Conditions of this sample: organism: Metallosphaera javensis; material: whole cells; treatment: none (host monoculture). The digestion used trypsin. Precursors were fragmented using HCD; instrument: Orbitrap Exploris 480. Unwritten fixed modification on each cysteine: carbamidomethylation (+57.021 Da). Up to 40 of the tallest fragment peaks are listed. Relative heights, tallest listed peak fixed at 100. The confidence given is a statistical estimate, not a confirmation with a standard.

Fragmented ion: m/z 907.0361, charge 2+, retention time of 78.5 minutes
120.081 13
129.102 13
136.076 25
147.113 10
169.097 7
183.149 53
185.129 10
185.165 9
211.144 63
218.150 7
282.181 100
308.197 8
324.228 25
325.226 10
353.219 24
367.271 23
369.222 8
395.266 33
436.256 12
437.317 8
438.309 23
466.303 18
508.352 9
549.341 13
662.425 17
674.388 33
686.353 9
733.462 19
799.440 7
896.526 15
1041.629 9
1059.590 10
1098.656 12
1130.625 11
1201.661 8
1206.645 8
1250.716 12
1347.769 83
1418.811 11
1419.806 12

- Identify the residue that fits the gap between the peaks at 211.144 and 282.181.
  That is a gap of 71.037, so it matches alanine (A) (residue mass 71.037).

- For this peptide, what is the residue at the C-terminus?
  Lysine (K)

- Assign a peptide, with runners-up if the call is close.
  PLALAPPLQLIAYYAAK (0.99)

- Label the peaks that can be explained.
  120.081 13 ?
129.102 13 y1-H2O
136.076 25 imm Y
147.113 10 y1
169.097 7 AP internal
183.149 53 a2
185.129 10 LA internal
185.165 9 ?
211.144 63 b2
218.150 7 y2
282.181 100 b3
308.197 8 PPL internal
324.228 25 ?
325.226 10 ?
353.219 24 ALAP internal
367.271 23 a4
369.222 8 ?
395.266 33 b4
436.256 12 PPLQ internal
437.317 8 ?
438.309 23 a5
466.303 18 b5
508.352 9 ?
549.341 13 PPLQL internal
662.425 17 PPLQLI internal
674.388 33 y12++
686.353 9 y6
733.462 19 ?
799.440 7 y7
896.526 15 ?
1041.629 9 ?
1059.590 10 ?
1098.656 12 ?
1130.625 11 ?
1201.661 8 ?
1206.645 8 ?
1250.716 12 y11
1347.769 83 y12
1418.811 11 y13
1419.806 12 y13 M+1

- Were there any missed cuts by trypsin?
  No missed sites.

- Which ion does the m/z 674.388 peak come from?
  The annotation at m/z 674.388 is y12++, which stands for the last 12 residues (PPLQLIAYYAAK), charge 2+.

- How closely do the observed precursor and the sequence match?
  Theoretical m/z 907.0347; mass error +1.5 ppm.

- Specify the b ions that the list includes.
  b2, b3, b4 and b5.